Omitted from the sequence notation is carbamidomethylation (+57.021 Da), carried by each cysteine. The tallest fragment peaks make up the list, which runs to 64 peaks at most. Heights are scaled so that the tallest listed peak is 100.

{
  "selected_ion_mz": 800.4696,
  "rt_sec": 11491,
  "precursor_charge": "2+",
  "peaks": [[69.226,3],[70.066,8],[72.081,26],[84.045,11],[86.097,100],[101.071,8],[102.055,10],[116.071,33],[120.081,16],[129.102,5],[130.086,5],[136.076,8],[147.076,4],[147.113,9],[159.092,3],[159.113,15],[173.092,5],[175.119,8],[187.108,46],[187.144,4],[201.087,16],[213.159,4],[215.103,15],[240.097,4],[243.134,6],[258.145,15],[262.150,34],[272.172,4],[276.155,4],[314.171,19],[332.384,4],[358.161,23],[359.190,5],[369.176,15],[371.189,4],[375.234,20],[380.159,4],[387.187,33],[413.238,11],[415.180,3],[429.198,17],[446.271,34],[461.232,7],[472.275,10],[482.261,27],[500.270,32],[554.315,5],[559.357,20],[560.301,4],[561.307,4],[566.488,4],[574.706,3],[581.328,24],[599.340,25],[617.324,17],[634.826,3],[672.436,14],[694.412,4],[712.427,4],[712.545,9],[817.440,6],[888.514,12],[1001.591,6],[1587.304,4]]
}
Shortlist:
1) SVAELVISEIIALSR [0.99]
Modifications: none
Formula: C71H126N18O23
Error: +0.2 ppm
Cleavages seen: 12 of 14
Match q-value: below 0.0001
Protein: 2-oxoglutarate reductase (CNAG_00774, J9VML7)
Protein positions: 198-212
Measured neutral mass: 1598.925 Da
Stretches of unproven order: S1-V2, S8-E9
Fragment annotation: 86.097 is imm. L/I; 187.108 is b2; 446.271 is y4; 262.150 is y2; 387.187 is b4; 500.270 is b5; 482.261 is b5-H2O; 72.081 is imm. V; 599.340 is b6; 581.328 is b6-H2O; 375.234 is y3; 559.357 is y5; 314.171 is internal AEL; 201.087 is internal AE; 159.113 is a2; 369.176 is b4-H2O; 258.145 is b3; 672.436 is y6; 888.514 is y8; 413.238 is internal VAEL; 84.045 is imm. E-H2O; 102.055 is imm. E; 472.275 is a5; 175.119 is y1; 243.134 is internal EL; 1001.591 is y9; 359.190 is a4; 173.092 is internal AE-CO; 213.159 is internal LV; 712.427 is b7; 694.412 is b7-H2O

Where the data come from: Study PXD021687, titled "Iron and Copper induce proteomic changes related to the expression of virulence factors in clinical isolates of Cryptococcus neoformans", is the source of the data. Sampled organism(s): Cryptococcus neoformans VNI. The study asks how combined iron and copper exposure changes the cytoplasmic proteome of two clinical isolates of Cryptococcus neoformans var. grubii VNI with high and low pathogenicity. Each isolate was grown in minimal medium with or without 50 µM iron plus 500 µM copper, in four biological replicates, and the conditions were compared by label-free quantitative proteomics. Sample details: strain: clinical isolate 2807 (VNI); material: cytoplasmic protein extract of yeast cells; medium: minimal medium. Peptides were generated by digestion with trypsin. Measured on Q Exactive HF.